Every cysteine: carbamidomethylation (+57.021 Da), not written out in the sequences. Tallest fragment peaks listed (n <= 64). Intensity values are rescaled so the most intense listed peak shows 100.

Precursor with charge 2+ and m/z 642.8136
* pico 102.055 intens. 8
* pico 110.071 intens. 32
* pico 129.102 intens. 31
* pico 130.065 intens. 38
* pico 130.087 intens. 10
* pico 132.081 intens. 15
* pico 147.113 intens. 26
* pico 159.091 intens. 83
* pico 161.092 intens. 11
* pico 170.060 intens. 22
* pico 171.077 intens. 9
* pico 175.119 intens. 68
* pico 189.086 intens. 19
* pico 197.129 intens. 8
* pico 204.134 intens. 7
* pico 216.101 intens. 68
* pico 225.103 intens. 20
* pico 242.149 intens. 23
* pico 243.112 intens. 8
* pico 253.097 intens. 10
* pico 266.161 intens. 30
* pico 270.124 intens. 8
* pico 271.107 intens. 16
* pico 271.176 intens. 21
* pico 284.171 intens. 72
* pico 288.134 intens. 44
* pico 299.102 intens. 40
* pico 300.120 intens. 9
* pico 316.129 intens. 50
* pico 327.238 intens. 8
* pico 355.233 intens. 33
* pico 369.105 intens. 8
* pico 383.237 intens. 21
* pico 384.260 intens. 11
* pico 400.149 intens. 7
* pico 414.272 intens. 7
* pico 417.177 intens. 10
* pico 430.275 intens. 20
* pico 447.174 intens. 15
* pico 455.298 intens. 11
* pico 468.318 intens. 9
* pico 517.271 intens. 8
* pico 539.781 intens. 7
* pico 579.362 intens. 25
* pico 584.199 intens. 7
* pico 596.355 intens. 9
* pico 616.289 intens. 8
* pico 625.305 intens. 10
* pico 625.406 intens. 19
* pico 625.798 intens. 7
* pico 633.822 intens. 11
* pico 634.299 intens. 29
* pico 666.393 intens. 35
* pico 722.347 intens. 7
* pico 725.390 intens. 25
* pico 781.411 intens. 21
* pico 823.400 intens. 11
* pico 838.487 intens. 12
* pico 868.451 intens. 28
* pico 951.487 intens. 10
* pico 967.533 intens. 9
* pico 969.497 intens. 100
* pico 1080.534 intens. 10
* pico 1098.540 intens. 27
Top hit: WETSDSPVVHK
Reliability: high, 99%
Modified residues: none
Formula: C57H85N15O19
Precursor error: -1.5 ppm
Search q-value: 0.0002
Taxon: Marchantia polymorpha
Measured neutral mass: 1283.613 Da
Order taken from the database: S4-D5, P7-V8
Marked peaks: imm E 102.055 | imm H 110.071 | y1-H2O 129.102 | y1-NH3 130.087 | y1 147.113 | imm W 159.091 | internal TS-CO 161.092 | internal TS-H2O 171.077 | internal TS 189.086 | internal PV 197.129 | y2-H2O 266.161 | y2 284.171 | a2 288.134 | internal DSP 300.120 | b2 316.129 | y3 383.237 | b3 417.177 | y5 579.362 | prec-NH3^2 634.299 | y6 666.393 | y8 868.451 | y9-H2O 951.487 | y9 969.497 | y10-H2O 1080.534 | y10 1098.540

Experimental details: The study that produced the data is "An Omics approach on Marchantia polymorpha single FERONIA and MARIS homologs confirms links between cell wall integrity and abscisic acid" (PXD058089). The sample analysed here came from Marchantia polymorpha. Sample details: run type: fraction series; material: thallus with rhizoids; pooled conditions: Tak-1, Tak-2, Mpfer-1, Mpmri-1; extract: strong cation exchange fractionation; fraction: SCX fraction 7. Enzyme: trypsin. The instrument was Q Exactive Plus, and the fragmentation method was HCD.